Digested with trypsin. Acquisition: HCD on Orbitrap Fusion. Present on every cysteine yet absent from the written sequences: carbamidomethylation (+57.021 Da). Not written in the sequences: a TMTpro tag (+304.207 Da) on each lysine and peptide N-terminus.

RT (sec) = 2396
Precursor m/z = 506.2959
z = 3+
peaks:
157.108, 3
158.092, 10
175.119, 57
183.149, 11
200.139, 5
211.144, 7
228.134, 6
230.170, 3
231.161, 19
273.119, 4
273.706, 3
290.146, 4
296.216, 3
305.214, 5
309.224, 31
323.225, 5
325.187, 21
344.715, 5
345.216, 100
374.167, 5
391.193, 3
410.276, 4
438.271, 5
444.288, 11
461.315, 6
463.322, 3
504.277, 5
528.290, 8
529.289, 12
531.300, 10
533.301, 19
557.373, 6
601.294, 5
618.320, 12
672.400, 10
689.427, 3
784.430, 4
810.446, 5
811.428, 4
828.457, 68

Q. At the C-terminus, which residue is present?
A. Arginine, i.e. R.

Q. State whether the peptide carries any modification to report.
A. Modifications to report: none.

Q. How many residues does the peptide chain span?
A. 10 residues in total.

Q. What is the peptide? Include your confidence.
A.
1) RLDPINLTDR: 99%

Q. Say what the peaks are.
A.
ion	m/z
b3 2+	345.216
y7	828.457
y1	175.119
int(PIN)	325.187
b1 2+	231.161
y5	618.320
int(PI-CO)	183.149
y1-NH3	158.092
b3-NH3	672.400
int(PI)	211.144
int(IN)	228.134
b1	461.315
b2-NH3	557.373
y3-NH3	374.167
y5-NH3	601.294
tag ion	305.214
y4	504.277
int(IN-CO)	200.139
y7-H2O	810.446
int(PINL)	438.271
y7-NH3	811.428
y2-NH3	273.119
y2	290.146
y3	391.193
y1-H2O	157.108
b3	689.427

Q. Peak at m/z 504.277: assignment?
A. Identity of m/z 504.277: y4 - the last 4 residues (LTDR), charge 1+.